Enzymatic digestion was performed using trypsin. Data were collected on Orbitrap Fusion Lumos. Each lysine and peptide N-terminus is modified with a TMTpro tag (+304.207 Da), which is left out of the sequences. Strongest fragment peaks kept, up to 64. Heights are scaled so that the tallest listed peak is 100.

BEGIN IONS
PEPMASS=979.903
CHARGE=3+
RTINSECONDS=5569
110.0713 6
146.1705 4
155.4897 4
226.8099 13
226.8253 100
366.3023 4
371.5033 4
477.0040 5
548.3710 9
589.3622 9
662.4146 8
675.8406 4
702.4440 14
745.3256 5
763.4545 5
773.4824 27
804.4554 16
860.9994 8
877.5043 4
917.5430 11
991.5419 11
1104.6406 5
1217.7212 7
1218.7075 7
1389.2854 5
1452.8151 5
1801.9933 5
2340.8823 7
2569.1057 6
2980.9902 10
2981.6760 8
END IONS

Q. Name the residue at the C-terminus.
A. That is lysine (K).

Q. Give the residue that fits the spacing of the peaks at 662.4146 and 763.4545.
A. The residue matching the gap of 101.0399 is threonine (T), residue mass 101.0477.

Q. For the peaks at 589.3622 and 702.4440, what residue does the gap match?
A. It works out to 113.0818, which fits leucine or isoleucine (L/I) (residue mass 113.0841).

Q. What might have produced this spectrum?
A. ANVLAPLASETVHILLNNTGGPK - almost certain, 99%

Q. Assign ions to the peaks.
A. 773.4824 = b5; 804.4554 = b13²⁺; 702.4440 = b4; 991.5419 = y7; 917.5430 = b15²⁺; 548.3710 = y2; 589.3622 = b3; 662.4146 = y4; 860.9994 = b14²⁺; 1217.7212 = y9; 110.0713 = imm(H); 1104.6406 = y8; 763.4545 = y5; 877.5043 = y6

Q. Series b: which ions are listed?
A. b3, b4, b5, b13, b14 and b15.

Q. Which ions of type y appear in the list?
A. y2, y4, y5, y6, y7, y8 and y9.

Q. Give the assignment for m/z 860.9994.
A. It is b14²⁺ at m/z 860.9994: the first 14 residues (ANVLAPLASETVHI), charge 2+.